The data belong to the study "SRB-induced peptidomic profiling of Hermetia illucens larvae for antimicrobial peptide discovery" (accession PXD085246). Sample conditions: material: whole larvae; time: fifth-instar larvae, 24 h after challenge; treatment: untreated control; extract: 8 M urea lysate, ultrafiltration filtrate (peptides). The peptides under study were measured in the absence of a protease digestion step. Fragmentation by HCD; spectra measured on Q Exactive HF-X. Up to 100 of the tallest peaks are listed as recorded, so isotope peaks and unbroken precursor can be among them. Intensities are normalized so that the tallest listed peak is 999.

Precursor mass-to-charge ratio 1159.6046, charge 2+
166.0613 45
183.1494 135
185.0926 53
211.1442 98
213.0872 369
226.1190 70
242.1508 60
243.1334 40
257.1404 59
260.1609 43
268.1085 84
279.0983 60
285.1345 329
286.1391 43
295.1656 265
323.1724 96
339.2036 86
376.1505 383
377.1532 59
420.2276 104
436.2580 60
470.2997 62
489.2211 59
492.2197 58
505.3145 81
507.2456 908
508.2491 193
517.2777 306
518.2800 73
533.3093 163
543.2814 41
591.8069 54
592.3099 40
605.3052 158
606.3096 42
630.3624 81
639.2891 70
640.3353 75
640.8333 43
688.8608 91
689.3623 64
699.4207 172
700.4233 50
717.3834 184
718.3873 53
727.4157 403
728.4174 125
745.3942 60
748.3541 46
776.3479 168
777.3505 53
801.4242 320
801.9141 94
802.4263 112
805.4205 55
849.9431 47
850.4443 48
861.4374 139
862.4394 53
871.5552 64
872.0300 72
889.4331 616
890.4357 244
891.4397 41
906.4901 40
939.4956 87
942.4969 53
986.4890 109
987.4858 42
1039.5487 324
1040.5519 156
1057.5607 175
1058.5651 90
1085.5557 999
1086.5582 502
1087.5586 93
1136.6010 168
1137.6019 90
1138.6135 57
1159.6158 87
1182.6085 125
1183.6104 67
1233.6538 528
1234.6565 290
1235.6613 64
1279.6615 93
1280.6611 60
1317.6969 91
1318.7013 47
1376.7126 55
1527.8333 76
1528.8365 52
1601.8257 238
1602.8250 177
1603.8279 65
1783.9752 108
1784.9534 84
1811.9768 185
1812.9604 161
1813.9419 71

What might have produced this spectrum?
FHPEGAHLPVPPPPQPIPDYI, probability 99%

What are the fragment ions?
int(LP-28) (183.1494) | int(PD-28) (185.0926) | int(LP) (211.1442) | int(PD) (213.0872) | int(PQ) (226.1190) | a2 (257.1404) | int(DY) (279.0983) | b2 (285.1345) | b2 iso1 (286.1391) | y2 (295.1656) | int(PPQ) (323.1724) | int(QPI) (339.2036) | int(PDY) (376.1505) | int(PDY) iso1 (377.1532) | int(PPPQ) (420.2276) | int(PQPI) (436.2580) | int(PEGAH) (492.2197) | y4 (507.2456) | y4 iso1 (508.2491) | int(PPPPQ) (517.2777) | int(PPPPQ) iso1 (518.2800) | int(PPQPI) (533.3093) | b10^2 (543.2814) | b11^2 (591.8069) | b11^2 iso1 (592.3099) | int(PEGAHL) (605.3052) | int(PEGAHL) iso1 (606.3096) | int(PPPQPI) (630.3624) | b6 (639.2891) | b12^2 (640.3353) | b12^2 iso1 (640.8333) | b13^2 (688.8608) | b13^2 iso1 (689.3623) | y6 (717.3834) | y6 iso1 (718.3873) | a7 (748.3541) | b7 (776.3479) | b7 iso1 (777.3505) | b15^2 (801.4242) | b16^2 (849.9431) | b16^2 iso1 (850.4443) | a8 (861.4374) | a8 iso1 (862.4394) | b8 (889.4331) | b8 iso1 (890.4357) | b8 iso2 (891.4397) | b17^2 (906.4901) | y8 (942.4969) | b9 (986.4890) | b9 iso1 (987.4858) | y9 (1039.5487) | y9 iso1 (1040.5519) | a10 (1057.5607) | a10 iso1 (1058.5651) | b10 (1085.5557) | b10 iso1 (1086.5582) | b10 iso2 (1087.5586) | y10 (1136.6010) | y10 iso1 (1137.6019) | y10 iso2 (1138.6135) | b11 (1182.6085) | b11 iso1 (1183.6104) | y11 (1233.6538) | y11 iso1 (1234.6565) | y11 iso2 (1235.6613) | b12 (1279.6615) | b12 iso1 (1280.6611) | b13 (1376.7126) | b15 (1601.8257) | b15 iso1 (1602.8250) | b15 iso2 (1603.8279) | a17 (1783.9752) | b17 (1811.9768)

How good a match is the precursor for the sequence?
m/z calculated: 1159.6020. Resulting error: +2.2 ppm.

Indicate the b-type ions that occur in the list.
b2, b6, b7, b8, b9, b10, b11, b12, b13, b15, b16 and b17.

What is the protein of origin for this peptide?
Pupal cuticle protein Edg-78E (HERILL_LOCUS13155, A0A7R8V147), residues 89 to 109 (other genes whose proteins hold it: 1).